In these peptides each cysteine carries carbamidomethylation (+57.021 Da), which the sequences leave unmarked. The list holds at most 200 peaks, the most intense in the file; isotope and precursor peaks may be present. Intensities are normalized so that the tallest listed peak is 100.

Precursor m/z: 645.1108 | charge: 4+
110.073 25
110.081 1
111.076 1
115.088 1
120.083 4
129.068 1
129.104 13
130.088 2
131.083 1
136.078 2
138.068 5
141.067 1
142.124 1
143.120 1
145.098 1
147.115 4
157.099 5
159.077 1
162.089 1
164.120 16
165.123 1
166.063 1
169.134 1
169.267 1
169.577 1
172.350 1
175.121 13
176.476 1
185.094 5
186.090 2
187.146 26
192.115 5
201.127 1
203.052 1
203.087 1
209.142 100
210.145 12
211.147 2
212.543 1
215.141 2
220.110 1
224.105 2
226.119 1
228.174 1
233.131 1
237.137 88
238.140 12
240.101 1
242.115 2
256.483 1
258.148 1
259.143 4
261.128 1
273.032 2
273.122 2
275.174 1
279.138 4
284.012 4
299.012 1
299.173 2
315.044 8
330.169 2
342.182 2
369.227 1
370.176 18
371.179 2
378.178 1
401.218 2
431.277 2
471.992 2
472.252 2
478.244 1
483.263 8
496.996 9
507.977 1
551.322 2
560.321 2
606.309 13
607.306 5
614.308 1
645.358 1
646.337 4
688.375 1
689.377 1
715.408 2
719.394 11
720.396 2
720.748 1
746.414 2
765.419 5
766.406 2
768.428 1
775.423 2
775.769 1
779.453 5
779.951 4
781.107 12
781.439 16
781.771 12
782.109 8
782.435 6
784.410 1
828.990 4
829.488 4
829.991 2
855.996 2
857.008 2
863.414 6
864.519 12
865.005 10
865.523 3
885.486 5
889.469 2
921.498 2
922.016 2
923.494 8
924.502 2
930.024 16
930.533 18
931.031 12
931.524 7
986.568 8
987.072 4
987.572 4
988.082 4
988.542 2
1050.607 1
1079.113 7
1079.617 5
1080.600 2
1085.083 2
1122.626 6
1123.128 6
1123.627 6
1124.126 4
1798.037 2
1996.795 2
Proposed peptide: HVPSGQIMAVKRIRATVNSQEQK
Estimated probability: 99%
Modifications: none
Formula: C109H189N37O33S
Calculated monoisotopic mass: 2576.3969 Da
Precursor mass error: +6.7 ppm
Backbone bonds with an ion: 12 of 22
Protein match: Dual specificity mitogen-activated protein kinase kinase 6 (MAP2K6, P52564)
Protein positions: 72-94
Protein's organism: Homo sapiens
Observed mass: 2576.414 Da
Order not shown by the fragments: H1-V2, R12-E21
Annotated peaks: [(147.115, "y1"), (275.174, "y2"), (715.408, "y12^2"), (779.453, "y13^2"), (828.990, "y14^2"), (864.519, "y15^2"), (930.024, "y16^2"), (986.568, "y17^2"), (1050.607, "y18^2"), (1079.113, "y19^2"), (1122.626, "y20^2"), (781.107, "y21^3"), (237.137, "b2"), (478.244, "b5"), (606.309, "b6"), (719.394, "b7"), (768.428, "b21^3"), (129.104, "y1-18"), (130.088, "y1-17"), (258.148, "y2-17"), (855.996, "y15-17^2"), (865.005, "b16-17^2"), (209.142, "a2"), (157.099, "PS-28 internal"), (185.094, "PS internal"), (186.090, "GQ internal"), (201.127, "TV internal"), (203.087, "MA internal"), (224.105, "PSG-18 internal"), (228.174, "VK internal"), (242.115, "PSG internal"), (273.122, "SGQ internal"), (299.173, "GQI internal"), (370.176, "PSGQ internal"), (483.263, "PSGQI internal"), (614.308, "PSGQIM internal"), (110.073, "Imm-H"), (111.076, "Imm-H M+1"), (210.145, "a2 M+1"), (211.147, "a2 M+2"), (238.140, "b2 M+1"), (371.179, "PSGQ internal M+1"), (720.396, "b7 M+1"), (779.951, "y13^2 M+1"), (781.439, "y21^3 M+1"), (781.771, "y21^3 M+2"), (782.109, "y21^3 M+3"), (829.488, "y14^2 M+1"), (829.991, "y14^2 M+2"), (930.533, "y16^2 M+1"), (931.031, "y16^2 M+2"), (987.072, "y17^2 M+1"), (987.572, "y17^2 M+2"), (988.082, "y17^2 M+3"), (1079.617, "y19^2 M+1"), (1123.128, "y20^2 M+1"), (1123.627, "y20^2 M+2"), (1124.126, "y20^2 M+3")]

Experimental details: Sample: Homo sapiens. Proteolysis was carried out with trypsin. The experiment used HCD for fragmentation.